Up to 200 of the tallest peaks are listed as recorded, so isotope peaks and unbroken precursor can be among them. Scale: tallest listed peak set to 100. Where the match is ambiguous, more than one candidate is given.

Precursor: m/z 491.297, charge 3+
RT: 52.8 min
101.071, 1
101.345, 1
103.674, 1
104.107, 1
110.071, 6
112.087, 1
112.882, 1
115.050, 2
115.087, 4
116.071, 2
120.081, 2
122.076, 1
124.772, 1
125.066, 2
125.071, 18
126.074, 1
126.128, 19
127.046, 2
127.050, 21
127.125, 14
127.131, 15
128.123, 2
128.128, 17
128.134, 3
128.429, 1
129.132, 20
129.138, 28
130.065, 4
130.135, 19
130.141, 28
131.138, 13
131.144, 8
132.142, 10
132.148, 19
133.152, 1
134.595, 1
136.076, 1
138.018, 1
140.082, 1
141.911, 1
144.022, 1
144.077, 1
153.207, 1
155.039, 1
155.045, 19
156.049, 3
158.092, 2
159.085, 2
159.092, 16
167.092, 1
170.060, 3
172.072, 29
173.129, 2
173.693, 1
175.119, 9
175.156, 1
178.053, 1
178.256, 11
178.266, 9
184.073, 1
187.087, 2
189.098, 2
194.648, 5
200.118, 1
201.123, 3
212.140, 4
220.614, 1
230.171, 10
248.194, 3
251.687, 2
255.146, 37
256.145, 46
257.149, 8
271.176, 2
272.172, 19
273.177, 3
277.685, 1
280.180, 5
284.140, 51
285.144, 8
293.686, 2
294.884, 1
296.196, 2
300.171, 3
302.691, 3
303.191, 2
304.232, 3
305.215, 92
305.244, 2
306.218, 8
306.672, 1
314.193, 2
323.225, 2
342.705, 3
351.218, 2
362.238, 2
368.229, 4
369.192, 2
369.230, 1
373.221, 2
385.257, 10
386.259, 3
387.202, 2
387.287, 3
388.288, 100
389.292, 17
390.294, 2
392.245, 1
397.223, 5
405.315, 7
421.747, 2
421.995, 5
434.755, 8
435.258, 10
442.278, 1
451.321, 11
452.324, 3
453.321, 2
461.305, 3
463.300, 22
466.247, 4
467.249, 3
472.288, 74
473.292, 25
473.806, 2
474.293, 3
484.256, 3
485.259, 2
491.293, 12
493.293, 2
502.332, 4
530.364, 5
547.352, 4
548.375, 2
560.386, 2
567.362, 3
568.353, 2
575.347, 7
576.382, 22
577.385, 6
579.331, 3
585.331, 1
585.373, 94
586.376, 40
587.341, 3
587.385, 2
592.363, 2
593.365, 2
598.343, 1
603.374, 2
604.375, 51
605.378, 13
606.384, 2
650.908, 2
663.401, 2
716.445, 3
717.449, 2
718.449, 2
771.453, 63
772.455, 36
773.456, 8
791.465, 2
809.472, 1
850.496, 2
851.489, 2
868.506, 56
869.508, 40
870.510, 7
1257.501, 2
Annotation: 585.373 [y5], 305.215 [cleaved tag], 472.288 [y4], 771.453 [y6], 868.506 [y7], 604.375 [b3], 284.140 [int. PW], 256.145 [int. PW-CO], 586.376 [y5 M+1], 869.508 [y7 M+1], 255.146 [y2-NH3], 772.455 [y6 M+1], 172.072 [b2], 130.141 [reporter ion], 129.138 [reporter ion], 473.292 [y4 M+1], 576.382 [a3], 129.132 [reporter ion], 155.045 [b2-NH3], 130.135 [reporter ion], 272.172 [y2], 132.148 [reporter ion], 126.128 [reporter ion], 128.128 [reporter ion], 159.092 [imm W], 127.131 [reporter ion], 127.125 [reporter ion], 131.138 [reporter ion], 605.378 [b3 M+1], 491.293 [p^3+], 132.142 [reporter ion], 385.257 [y3], 175.119 [y1], 285.144 [int. PW M+1], 306.218 [cleaved tag M+1], 434.755 [y7^2+], 773.456 [y6 M+2], 257.149 [int. PW-CO M+1], 131.144 [reporter ion], 870.510 [y7 M+2], 577.385 [a3 M+1], 397.223 [int. PWI], 530.364 [int. K[TMTpro]P], 547.352 [int. NK[TMTpro]], 368.229 [y3-NH3], 302.691 [b3^2+], 342.705 [b4-NH3^2+], 300.171 [int. WI], 273.177 [y2 M+1], 386.259 [y3 M+1], 567.362 [y5-H2O], 474.293 [y4 M+2], 484.256 [int. PWIS], 716.445 [int. K[TMTpro]PW], 156.049 [b2-NH3 M+1], 128.134 [reporter ion], 201.123 [int. IS], 173.129 [int. IS-CO], 387.202 [int. WIS], 587.385 [y5 M+2], 351.218 [b4^2+], 717.449 [int. K[TMTpro]PW M+1], 369.192 [int. WIS-H2O], 650.908 [y8^2+], 303.191 [b3^2+ M+1], 606.384 [b3 M+2], 293.686 [b3-H2O^2+], 850.496 [y7-H2O], 158.092 [y1-NH3], 128.123 [reporter ion], 369.230 [y3-NH3 M+1], 133.152 [reporter ion], 112.087 [imm R-NH3], 144.077 [a2]
Candidate: GNK[TMTpro]PWISLPR (0.99)
Mods: a TMTpro tag on K3
Molecular formula: C62[13C]7H111N17[15N]2O16
Explained intensity: 74%
Measured neutral mass: 1470.869 Da
Order taken from the database: G1-N2

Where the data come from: organism=Mus musculus. Sample conditions: material: heart. The proteins were cleaved with trypsin. Spectra from Orbitrap Fusion Lumos, fragmentation method HCD.